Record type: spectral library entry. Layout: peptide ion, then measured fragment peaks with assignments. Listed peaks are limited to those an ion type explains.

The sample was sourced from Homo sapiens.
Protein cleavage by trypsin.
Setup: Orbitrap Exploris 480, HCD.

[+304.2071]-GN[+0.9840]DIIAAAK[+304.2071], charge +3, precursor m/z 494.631
115.086 10 internal AA-CO
143.081 8 internal AA
157.133 2 internal IA-CO
185.128 3 internal IA
261.682 1 y2++
305.214 6 tag ion
362.235 2 b1
451.319 32 y1
477.262 7 b2
522.356 34 y2
592.289 74 b3
593.393 22 y3
664.430 18 y4
677.377 8 a4
705.373 100 b4
790.464 3 a5
818.456 11 b5
889.490 3 b6
ID confidence: 99%

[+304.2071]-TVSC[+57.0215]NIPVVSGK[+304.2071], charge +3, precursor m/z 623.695
169.133 48 internal PV-CO
187.107 3 internal VS
197.128 41 internal PV
248.069 2 internal SC[+57.0215]
275.080 8 internal C[+57.0215]N
296.196 9 internal PVV
305.213 10 tag ion
362.112 4 internal SC[+57.0215]N
383.228 3 internal PVVS
388.251 3 y5-H2O++
406.261 16 b1
434.292 2 y1-NH3
445.784 6 y6++
451.318 16 y1
477.334 2 a2
487.318 3 b2-H2O
505.329 33 b2
508.340 34 y2
574.350 10 b3-H2O
592.361 25 b3
595.372 67 y3
694.440 51 y4
724.396 6 a4
734.380 4 b4-H2O
752.391 26 b4
793.508 10 y5
838.438 15 a5
848.423 3 b5-H2O
866.433 100 b5
890.560 51 y6
951.522 12 a6
979.517 28 b6
ID confidence: 99%